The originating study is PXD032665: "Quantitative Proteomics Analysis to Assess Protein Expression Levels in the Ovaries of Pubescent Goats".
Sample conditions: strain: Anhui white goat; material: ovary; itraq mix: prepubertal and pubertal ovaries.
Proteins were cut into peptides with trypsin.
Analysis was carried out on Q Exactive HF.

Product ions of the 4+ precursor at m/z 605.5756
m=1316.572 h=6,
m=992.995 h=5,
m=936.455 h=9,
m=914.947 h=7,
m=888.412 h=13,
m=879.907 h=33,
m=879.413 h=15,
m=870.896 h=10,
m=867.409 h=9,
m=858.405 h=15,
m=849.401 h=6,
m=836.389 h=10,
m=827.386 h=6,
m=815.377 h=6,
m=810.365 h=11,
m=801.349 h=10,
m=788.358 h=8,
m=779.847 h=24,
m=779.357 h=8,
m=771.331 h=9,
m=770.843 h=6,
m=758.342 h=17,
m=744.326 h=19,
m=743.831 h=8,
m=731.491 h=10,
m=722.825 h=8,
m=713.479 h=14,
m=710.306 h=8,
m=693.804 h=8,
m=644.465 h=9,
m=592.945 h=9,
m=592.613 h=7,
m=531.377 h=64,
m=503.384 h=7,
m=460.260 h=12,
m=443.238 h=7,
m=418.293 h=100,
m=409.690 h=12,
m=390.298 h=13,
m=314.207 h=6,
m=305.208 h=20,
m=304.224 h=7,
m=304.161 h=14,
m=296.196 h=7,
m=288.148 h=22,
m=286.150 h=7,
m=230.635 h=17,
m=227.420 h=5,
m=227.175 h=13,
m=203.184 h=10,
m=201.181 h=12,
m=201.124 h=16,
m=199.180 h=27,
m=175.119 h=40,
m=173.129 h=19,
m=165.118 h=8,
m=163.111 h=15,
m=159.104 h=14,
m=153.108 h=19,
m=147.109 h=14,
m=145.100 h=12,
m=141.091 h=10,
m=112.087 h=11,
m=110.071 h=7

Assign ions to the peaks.
175.119  y1
304.161  y2
460.260  y3
230.635  y3²⁺
288.148  y4²⁺
409.690  y7²⁺
788.358  y14²⁺
888.412  y16²⁺
592.613  y16³⁺
418.293  b1
531.377  b2
644.465  b3
731.491  b4
286.150  y2-H2O
443.238  y3-NH3
744.326  y6-NH3
801.349  y7-NH3
693.804  y12-NH3²⁺
743.831  y13-H2O²⁺
779.357  y14-H2O²⁺
779.847  y14-NH3²⁺
836.389  y15-NH3²⁺
879.413  y16-H2O²⁺
879.907  y16-NH3²⁺
992.995  y18-NH3²⁺
713.479  b4-H2O
390.298  a1
503.384  a2
173.129  int IS-CO
199.180  int LI-CO
201.124  int IS
227.175  int LI
296.196  int LIS-H2O
314.207  int LIS
112.087  immonium R-NH3
592.945  y16³⁺ M+1

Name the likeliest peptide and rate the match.
[+304.2054]-ILISLATGNREEGGEDRER (confidence 99%)

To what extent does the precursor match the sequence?
The expected m/z is 605.5765, making the error -1.5 ppm.

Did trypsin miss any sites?
2, located after R10 and R17.

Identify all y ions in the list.
y1, y2, y3, y4, y7, y14 and y16.

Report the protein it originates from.
Annexin (A0A8C2RM88), residues 578 to 596; number of other genes with the same peptide: 2.